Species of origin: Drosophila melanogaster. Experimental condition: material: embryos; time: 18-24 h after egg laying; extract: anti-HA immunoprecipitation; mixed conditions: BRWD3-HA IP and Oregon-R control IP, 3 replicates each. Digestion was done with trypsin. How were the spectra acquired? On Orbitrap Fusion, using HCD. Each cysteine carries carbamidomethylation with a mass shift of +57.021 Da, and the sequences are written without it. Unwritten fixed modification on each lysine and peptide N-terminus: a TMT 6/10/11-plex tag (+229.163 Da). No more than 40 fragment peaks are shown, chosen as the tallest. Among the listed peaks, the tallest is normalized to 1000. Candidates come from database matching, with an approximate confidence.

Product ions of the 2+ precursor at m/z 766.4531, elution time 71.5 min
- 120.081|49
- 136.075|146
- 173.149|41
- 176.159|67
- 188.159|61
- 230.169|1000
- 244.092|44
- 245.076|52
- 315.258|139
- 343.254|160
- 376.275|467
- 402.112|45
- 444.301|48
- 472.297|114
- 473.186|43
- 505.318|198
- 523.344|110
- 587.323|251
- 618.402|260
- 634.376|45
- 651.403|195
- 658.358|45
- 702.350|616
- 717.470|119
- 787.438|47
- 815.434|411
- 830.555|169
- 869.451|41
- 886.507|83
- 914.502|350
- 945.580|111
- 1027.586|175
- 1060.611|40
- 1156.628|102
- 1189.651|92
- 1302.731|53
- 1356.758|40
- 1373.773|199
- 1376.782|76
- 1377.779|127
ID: LEDDLVLEK
ID confidence: secure, 99%
Modifications: only the fixed ones | Formula: C63[13C]8H120N12[15N]2O22 | Mass error: +0.4 ppm | Share of listed intensity explained: 78% | Bonds covered: 8 of 8 | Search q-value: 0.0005 | Organism: Drosophila melanogaster
Fragment matches: 230.169 intact tag, 245.076 int. ED, 315.258 a1+, 343.254 b1+, 376.275 y1+, 444.301 a2+, 472.297 b2+, 473.186 int. EDDL, 505.318 y2+, 587.323 b3+, 618.402 y3+, 702.350 b4+, 717.470 y4+, 787.438 a5+, 815.434 b5+, 830.555 y5+, 886.507 a6+, 914.502 b6+, 945.580 y6+, 1027.586 b7+, 1060.611 y7+, 1156.628 b8+, 1189.651 y8+